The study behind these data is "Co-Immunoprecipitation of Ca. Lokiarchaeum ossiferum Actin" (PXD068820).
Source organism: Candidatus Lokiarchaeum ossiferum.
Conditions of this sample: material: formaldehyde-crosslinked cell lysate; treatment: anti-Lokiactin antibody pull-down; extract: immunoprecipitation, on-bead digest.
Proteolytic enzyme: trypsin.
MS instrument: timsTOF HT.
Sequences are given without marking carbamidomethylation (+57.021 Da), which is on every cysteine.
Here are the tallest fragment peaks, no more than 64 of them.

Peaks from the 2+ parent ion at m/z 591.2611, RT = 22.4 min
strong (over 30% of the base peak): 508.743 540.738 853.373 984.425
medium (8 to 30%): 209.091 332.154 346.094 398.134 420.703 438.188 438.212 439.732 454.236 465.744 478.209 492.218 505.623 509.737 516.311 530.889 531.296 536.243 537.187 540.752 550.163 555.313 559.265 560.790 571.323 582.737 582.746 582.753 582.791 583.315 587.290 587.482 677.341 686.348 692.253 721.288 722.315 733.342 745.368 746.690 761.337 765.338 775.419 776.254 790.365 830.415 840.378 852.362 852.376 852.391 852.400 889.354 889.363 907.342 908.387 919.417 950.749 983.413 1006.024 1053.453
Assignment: TPMSM(+15.99)DDLQK
How sure: secure, 98%
Runners-up: nothing close
Mods: oxidation on M5
Chemical formula: C47H80N12O19S2
Error: -2.3 ppm
Share of listed intensity explained: 24%
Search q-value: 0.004
Organism: Candidatus Lokiarchaeum
Stretches of unproven order: M5-L8, Q9-K10
Interpreted peaks: y8²⁺ at 492.218, y9²⁺ at 540.738, p-CH4SO²⁺ at 559.265, p-NH3²⁺ at 582.746, y6 at 765.338, b7-H2O at 776.254, y7 at 852.376, b8-H2O at 889.354, b8 at 907.342, y8-CH4SO at 919.417, y8 at 983.413